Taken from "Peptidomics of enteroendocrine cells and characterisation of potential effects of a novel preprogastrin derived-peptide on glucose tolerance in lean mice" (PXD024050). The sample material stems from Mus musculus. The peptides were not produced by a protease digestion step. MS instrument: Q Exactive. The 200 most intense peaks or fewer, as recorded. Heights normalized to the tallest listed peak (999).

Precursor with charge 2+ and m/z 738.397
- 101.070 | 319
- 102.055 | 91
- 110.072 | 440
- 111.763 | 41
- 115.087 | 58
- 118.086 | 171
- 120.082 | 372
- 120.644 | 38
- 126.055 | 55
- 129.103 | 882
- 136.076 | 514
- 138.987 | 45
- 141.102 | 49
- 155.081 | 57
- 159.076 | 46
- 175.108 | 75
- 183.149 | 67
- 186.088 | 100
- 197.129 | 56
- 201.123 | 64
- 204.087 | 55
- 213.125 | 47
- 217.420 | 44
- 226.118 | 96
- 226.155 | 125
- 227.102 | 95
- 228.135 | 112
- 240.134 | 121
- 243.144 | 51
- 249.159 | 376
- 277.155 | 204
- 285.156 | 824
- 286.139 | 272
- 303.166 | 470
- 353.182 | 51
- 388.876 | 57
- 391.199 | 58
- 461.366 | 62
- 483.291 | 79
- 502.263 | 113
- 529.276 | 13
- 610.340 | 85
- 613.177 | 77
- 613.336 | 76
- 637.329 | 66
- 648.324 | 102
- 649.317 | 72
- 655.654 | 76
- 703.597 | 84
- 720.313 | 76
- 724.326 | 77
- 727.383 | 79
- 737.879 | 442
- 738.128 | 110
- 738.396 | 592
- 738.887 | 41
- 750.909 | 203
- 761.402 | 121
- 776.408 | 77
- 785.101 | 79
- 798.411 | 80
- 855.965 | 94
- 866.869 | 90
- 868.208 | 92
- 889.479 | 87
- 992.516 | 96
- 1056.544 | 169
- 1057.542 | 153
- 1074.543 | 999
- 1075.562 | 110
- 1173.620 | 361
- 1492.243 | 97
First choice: YINKEIQNAVQGV
How sure: 99%
Modifications: none | Calculated monoisotopic mass: 1474.7780 Da | Matched intensity: 50% | Bond coverage: 8 of 12 | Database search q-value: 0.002 | From protein: Clusterin (Clu, Q06890) | Protein positions: 40-52 | Organism: Mus musculus | Observed mass: 1474.779 Da | Residues the ladder does not order: Y1-I2, K4-Q7
Peak annotations: 101.07: Imm-Q | 102.06: Imm-E | 118.09: y(1) | 136.08: Imm-Y | 175.11: y(2) | 249.16: a(2) | 277.16: b(2) | 285.16: y(3)-H2O | 286.14: y(3)-NH3 | 303.17: y(3) | 391.20: b(3) | 502.26: b(8)(2+) | 529.28: b(9)-NH3(2+) | 738.40: precursor(2+) | 889.48: b(7) | 1056.54: b(9)-H2O | 1057.54: b(9)-H2O iso1 | 1074.54: b(9) | 1173.62: b(10)